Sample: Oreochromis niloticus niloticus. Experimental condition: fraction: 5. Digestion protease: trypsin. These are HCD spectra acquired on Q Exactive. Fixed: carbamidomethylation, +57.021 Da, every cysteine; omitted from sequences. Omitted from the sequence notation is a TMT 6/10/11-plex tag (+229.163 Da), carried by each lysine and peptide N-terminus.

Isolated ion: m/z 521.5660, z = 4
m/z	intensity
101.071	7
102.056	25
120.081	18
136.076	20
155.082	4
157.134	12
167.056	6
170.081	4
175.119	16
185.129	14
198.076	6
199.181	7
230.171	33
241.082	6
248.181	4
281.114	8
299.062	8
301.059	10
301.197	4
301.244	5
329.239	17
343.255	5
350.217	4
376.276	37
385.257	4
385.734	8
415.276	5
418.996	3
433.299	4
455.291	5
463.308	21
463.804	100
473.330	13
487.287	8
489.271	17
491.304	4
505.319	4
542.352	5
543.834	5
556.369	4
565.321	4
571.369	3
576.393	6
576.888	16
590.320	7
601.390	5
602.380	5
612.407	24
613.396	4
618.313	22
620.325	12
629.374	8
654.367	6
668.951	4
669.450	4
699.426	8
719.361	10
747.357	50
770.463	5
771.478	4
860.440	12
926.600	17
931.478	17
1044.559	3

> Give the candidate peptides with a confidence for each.
VCEEIAIIPSKPLR
Confidence in the match: confident, 99%

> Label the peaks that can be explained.
175.119	y1
385.257	y3
415.276	y5^2
926.600	y6
463.804	y6^2
576.888	y8^2
612.407	y9^2
668.951	y10^2
329.239	b1
489.271	b2
618.313	b3
747.357	b4
860.440	b5
931.478	b6
1044.559	b7
455.291	y6-NH3^2
301.244	a1
590.320	a3
719.361	a4
157.134	internal IA-CO
185.129	internal IA
542.352	internal PSK
102.056	immonium E
230.171	intact tag
669.450	y10^2 iso1

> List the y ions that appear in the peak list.
y1, y3, y5, y6, y8, y9 and y10.